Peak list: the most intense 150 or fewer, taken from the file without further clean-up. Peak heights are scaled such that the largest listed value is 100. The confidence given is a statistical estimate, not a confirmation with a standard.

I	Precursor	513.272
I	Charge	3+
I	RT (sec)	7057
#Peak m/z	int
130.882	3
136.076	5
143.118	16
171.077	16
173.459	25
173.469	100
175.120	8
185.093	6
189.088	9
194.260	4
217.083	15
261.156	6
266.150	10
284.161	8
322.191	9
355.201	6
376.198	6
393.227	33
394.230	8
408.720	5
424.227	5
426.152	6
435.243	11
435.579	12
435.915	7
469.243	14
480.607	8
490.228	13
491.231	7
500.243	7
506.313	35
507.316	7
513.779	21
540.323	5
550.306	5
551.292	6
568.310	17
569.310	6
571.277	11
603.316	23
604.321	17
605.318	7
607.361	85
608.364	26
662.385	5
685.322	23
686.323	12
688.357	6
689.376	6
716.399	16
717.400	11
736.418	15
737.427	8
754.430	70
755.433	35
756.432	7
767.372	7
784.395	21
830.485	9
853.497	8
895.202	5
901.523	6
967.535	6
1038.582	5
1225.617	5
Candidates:
  TDPSVANVFTLAFR | 99%
Mods: none; Chemical formula: C70H108N18O21; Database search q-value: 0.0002; Precursor neutral mass: 1536.794 Da; Residues whose order the peaks leave open: T1-D2, P3-V5
Fragment annotation: 175.120 -> y1, 185.093 -> int. PS, 189.088 -> a2, 217.083 -> b2, 266.150 -> int. PSV-H2O, 284.161 -> int. PSV, 322.191 -> y2, 355.201 -> int. PSVA, 376.198 -> y3-NH3, 393.227 -> y3, 394.230 -> y3 13C, 469.243 -> int. PSVAN, 500.243 -> b5, 506.313 -> y4, 507.316 -> y4 13C, 568.310 -> int. PSVANV, 569.310 -> int. PSVANV 13C, 571.277 -> b6, 607.361 -> y5, 608.364 -> y5 13C, 685.322 -> b7, 686.323 -> b7 13C, 736.418 -> y6-H2O, 737.427 -> y6-H2O 13C, 754.430 -> y6, 755.433 -> y6 13C, 756.432 -> y6 13C2, 784.395 -> b8, 853.497 -> y7, 967.535 -> y8, 1038.582 -> y9

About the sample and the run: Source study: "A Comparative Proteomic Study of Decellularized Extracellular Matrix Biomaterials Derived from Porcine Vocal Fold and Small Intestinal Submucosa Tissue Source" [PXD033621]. organism=Sus scrofa. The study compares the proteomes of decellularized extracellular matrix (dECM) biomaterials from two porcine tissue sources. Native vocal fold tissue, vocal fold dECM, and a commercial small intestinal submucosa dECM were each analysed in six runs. Recorded for this sample: material: small intestinal submucosa; treatment: decellularized (commercial). The proteins had been digested by trypsin. The instrument used was Orbitrap Fusion.